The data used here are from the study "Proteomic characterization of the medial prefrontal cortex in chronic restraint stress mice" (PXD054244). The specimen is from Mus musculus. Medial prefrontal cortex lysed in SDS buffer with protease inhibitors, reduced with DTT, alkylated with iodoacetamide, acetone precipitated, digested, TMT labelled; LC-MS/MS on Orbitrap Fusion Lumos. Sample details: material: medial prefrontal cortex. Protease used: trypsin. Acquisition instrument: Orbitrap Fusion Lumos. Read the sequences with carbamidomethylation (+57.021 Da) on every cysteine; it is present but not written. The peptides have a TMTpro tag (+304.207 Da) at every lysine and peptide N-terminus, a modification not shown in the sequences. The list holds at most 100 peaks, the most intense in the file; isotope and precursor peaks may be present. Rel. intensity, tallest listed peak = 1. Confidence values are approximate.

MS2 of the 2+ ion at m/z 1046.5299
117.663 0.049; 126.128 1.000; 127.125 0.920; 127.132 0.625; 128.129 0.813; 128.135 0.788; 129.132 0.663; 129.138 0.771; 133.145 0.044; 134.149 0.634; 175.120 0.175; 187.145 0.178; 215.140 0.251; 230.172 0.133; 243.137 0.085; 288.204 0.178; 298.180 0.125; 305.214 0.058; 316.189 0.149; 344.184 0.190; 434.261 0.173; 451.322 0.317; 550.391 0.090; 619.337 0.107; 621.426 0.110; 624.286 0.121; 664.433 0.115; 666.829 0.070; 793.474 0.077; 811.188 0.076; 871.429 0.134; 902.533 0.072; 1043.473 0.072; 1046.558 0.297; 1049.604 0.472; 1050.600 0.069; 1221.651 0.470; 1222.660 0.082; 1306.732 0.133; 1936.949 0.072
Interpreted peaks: 175.120 is y_1 +R; 288.204 is y_2 +L; 902.533 is y_8; 1049.604 is y_9 +F; 1221.651 is y_11 +GD; 434.261 is b_1 +E; 619.337 is b_3 +AN; 871.429 is b_5 +HD; 1043.473 is b_7 +GD; 624.286 is b_9²⁺ +FG; 187.145 is int IT-CO; 215.140 is int IT; 243.137 is int EL; 298.180 is int TLT-H2O; 316.189 is int TLT; 344.184 is int LTE; 305.214 is intact tag; 126.128 is reporter ion; 127.125 is reporter ion; 127.132 is reporter ion; 128.129 is reporter ion; 128.135 is reporter ion; 129.132 is reporter ion; 129.138 is reporter ion; 133.145 is reporter ion; 134.149 is reporter ion; 1050.600 is y_9 iso1; 1222.660 is y_11 iso1
Shortlist: {"EANHDGDFGITLTELR": "strong"}
Mods: only the fixed ones
Chemical formula: C84[13C]7H143N23[15N]2O31
Precursor mass error: -5.0 ppm
Backbone bonds with an ion: 8 of 15
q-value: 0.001
From protein: Plasma membrane calcium-transporting ATPase 1 (Atp2b1, G5E829)
Position in protein: 20-35
Protein's organism: Mus musculus
Measured neutral mass: 2091.045 Da